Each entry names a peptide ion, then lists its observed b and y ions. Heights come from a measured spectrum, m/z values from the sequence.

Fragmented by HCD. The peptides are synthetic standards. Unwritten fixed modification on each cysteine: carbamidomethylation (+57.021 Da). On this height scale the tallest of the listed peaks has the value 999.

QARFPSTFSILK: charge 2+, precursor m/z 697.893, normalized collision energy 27
147.113 629 y1
260.197 799 y2
356.204 60 b3
373.281 130 y3
460.313 140 y4
468.240 170 b8^2
511.756 500 b9^2
568.298 180 b10^2
598.345 50 y10^2
600.325 120 b5
624.840 160 b11^2
687.357 100 b6
788.405 80 b7
892.514 150 y8
935.473 170 b8
1022.505 500 b9
1039.582 60 y9
1135.589 999 b10
1248.674 549 b11

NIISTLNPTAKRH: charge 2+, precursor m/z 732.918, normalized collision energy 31
156.077 470 y1
228.134 999 b2
312.178 110 y2
341.218 390 b3
428.250 70 b4
519.296 50 y9^2
529.298 60 b5
562.812 250 y10^2
619.354 639 y11^2
655.383 120 b12^2
675.896 60 y12^2
709.410 759 y6
823.453 539 y7
936.537 240 y8
1037.585 260 y9
1124.617 889 y10
1237.701 450 y11
1309.759 50 b12

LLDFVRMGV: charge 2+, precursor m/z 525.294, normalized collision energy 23
118.086 20 y1
175.108 20 y2
227.175 280 b2
342.202 90 b3
462.249 80 y4
466.755 20 b8^2
468.752 40 y8^2
489.271 30 b4
561.318 100 y5
708.386 170 y6
744.440 30 b6
823.413 999 y7
875.481 20 b7
932.502 20 b8
936.497 120 y8

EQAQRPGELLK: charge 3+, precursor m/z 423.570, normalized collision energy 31
147.113 480 y1
187.144 50 y3^2
258.108 40 b2
260.197 200 y2
328.703 60 y6^2
373.281 110 y3
406.753 400 y7^2
470.782 370 y8^2
502.324 20 y4
506.301 999 y9^2
559.345 70 y5
570.330 40 y10^2
656.398 240 y6
812.499 20 y7
896.422 10 b8

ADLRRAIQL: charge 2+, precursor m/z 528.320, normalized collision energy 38
132.102 60 y1
187.071 20 b2
260.160 30 y2
306.682 30 b5^2
342.201 30 b6^2
378.746 629 y6^2
398.743 30 b7^2
435.288 999 y7^2
462.772 20 b8^2
492.801 10 y8^2
600.383 30 y5

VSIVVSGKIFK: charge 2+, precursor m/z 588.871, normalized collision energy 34
147.113 170 y1
187.108 230 b2
294.181 120 y2
300.192 320 b3
389.745 60 y7^2
399.260 160 b4
407.265 90 y3
439.279 90 y8^2
495.821 60 y9^2
535.360 40 y4
539.337 100 y10^2
592.382 150 y5
679.414 619 y6
778.482 999 y7
877.551 769 y8
883.561 40 b9
990.635 190 y9
1077.667 150 y10

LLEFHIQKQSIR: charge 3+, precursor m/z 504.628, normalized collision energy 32
175.119 290 y1
227.175 193 b2
288.203 32 y2
356.218 16 b3
375.235 129 y3
436.769 64 y7^2
503.286 193 b4
505.295 644 b8^2
578.833 548 y9^2
631.389 226 y5
640.345 81 b5
643.354 999 y10^2
699.896 967 y11^2
753.429 64 b6
759.447 548 y6
872.531 483 y7
1009.590 113 y8

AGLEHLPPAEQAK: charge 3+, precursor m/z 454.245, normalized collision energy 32
129.066 90 b2
147.113 60 y1
218.150 70 y2
242.150 20 b3
254.629 20 b5^2
311.171 10 b6^2
322.174 110 y6^2
346.208 80 y3
359.698 40 b7^2
370.701 280 y7^2
475.251 120 y4
495.772 40 y9^2
508.251 280 b5
546.288 230 y5
560.293 20 y10^2
616.835 10 y11^2
621.336 310 b6
643.341 669 y6
645.346 130 y12^2
718.388 40 b7
740.394 999 y7
815.441 10 b8
853.478 90 y8
990.537 10 y9

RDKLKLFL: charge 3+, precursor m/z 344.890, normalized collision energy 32
132.102 999 y1
257.161 147 b4^2
272.135 925 b2
279.170 210 y2
321.208 558 b5^2
377.750 379 b6^2
400.230 662 b3
451.285 263 b7^2
513.314 494 b4
520.349 137 y4
641.409 662 b5
754.493 168 b6

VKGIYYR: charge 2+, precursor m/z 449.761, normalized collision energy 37
175.119 220 y1
228.171 30 b2
285.192 10 b3
338.182 40 y2
400.227 60 y6^2
501.246 150 y3
614.330 90 y4
671.351 999 y5
799.446 80 y6

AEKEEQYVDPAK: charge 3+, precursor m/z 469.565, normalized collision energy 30
147.113 140 y1
201.087 110 b2
218.150 100 y2
294.137 20 b5^2
315.203 999 y3
329.182 20 b3
346.684 10 y6^2
358.167 40 b6^2
430.230 270 y4
458.225 50 b4
529.298 280 y5
587.267 80 b5
603.804 110 y10^2
668.325 30 y11^2
692.361 240 y6
715.326 160 b6
820.420 20 y7
878.389 60 b7
949.463 20 y8
1078.505 30 y9

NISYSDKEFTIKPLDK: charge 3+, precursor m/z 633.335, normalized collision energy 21
147.113 30 y1
228.134 260 b2
315.166 30 b3
407.755 10 y7^2
472.277 40 y4
481.289 50 y8^2
600.372 20 y5
609.858 30 y10^2
667.372 20 y11^2
710.888 80 y12^2
713.456 10 y6
792.419 120 y13^2
814.503 10 y7
835.935 999 y14^2
876.446 50 b15^2
937.426 20 b8

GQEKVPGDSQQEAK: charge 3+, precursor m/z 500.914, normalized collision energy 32
147.113 320 y1
186.087 529 b2
218.150 260 y2
315.130 110 b3
345.674 60 y6^2
347.193 110 y3
443.225 140 b4
475.251 300 y4
480.225 559 y9^2
513.746 70 b10^2
542.293 539 b5
593.807 110 y11^2
603.310 140 y5
658.328 110 y12^2
690.342 310 y6
805.369 170 y7
811.394 90 b8
862.390 280 y8
959.443 999 y9
1058.511 100 y10